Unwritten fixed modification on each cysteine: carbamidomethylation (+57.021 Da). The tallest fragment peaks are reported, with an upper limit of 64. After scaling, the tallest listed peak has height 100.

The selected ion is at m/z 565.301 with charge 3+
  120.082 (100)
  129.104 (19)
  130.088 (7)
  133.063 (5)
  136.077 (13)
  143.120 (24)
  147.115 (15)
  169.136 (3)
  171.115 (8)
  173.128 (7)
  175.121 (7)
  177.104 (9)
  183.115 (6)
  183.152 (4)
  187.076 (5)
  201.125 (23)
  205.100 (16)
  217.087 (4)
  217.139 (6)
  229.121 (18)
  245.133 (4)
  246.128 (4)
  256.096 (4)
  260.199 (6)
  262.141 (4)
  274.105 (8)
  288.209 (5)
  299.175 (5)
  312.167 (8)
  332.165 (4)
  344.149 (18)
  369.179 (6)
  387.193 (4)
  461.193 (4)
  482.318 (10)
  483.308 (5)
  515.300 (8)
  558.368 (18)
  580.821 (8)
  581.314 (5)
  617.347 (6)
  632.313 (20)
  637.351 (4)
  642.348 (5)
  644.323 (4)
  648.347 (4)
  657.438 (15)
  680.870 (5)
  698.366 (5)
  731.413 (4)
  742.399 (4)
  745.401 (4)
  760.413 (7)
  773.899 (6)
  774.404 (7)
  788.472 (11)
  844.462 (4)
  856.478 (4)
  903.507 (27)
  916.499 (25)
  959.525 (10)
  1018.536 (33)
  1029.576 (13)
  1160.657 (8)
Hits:
1. FGESIMIGVKPCIDK - 0.99
Elemental formula: C75H124N18O22S2 | Monoisotopic mass: 1692.8579 Da | Bonds covered: 11 of 14 | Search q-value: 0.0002 | Protein: Nucleoporin NUP35 (NUP35, Q8NFH5) | Observed mass: 1692.881 Da | Peptide ends: one end was not made by the enzyme | Residues whose order the peaks leave open: G8-V9, P11-I13
Fragment ions: 147.115 is y(1), 262.141 is y(2), 632.313 is y(5), 760.413 is y(6), 916.499 is y(8), 1029.576 is y(9), 515.300 is y(9)(2+), 580.821 is y(10)(2+), 637.351 is y(11)(2+), 680.870 is y(12)(2+), 745.401 is y(13)(2+), 773.899 is y(14)(2+), 205.100 is b(2), 774.404 is b(14)(2+), 129.104 is y(1)-H2O, 130.088 is y(1)-NH3, 742.399 is y(6)-H2O, 177.104 is a(2), 256.096 is int. GES-H2O, 274.105 is int. GES, 332.165 is int. SIM, 387.193 is int. GESI, 120.082 is imm. F

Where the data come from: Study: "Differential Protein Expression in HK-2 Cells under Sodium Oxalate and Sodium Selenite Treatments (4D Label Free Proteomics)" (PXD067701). Sample: Homo sapiens. Sample details: strain: HK-2; material: cells. Digestion: trypsin. Fragmentation was carried out by HCD, with Q Exactive as the instrument.